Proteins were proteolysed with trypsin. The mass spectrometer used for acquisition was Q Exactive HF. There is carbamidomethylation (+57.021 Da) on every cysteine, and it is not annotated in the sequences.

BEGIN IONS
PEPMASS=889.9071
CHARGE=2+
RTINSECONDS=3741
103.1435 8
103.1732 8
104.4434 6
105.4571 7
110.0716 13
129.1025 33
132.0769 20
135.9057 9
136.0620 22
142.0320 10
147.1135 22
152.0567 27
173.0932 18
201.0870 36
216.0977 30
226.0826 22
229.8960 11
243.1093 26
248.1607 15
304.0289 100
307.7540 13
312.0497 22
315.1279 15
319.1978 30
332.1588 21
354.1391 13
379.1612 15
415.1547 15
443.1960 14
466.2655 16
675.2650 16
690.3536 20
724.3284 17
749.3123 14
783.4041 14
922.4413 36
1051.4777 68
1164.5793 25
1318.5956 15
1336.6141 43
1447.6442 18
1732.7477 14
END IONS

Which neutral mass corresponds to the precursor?
The calculation (m/z − 1.00728) × 2 returns 1777.800 Da.

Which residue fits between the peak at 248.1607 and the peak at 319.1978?
The separation is 71.0371, consistent with alanine (A) at residue mass 71.0371.

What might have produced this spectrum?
{"AENQGDIETMSHFATK": "very high"}

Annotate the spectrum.
  1051.4777 y9
  1336.6141 y12
  922.4413 y8
  201.0870 b2
  129.1025 y1-H2O
  319.1978 y3
  243.1093 int(NQ)
  1164.5793 y10
  147.1135 y1
  690.3536 y6
  173.0932 a2
  1447.6442 y13-NH3
  724.3284 y13-NH3 2+
  466.2655 y4
  248.1607 y2
  315.1279 b3
  1318.5956 y12-H2O
  415.1547 int(NQGD)
  443.1960 b4
  110.0716 H immonium

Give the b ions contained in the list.
b2, b3 and b4.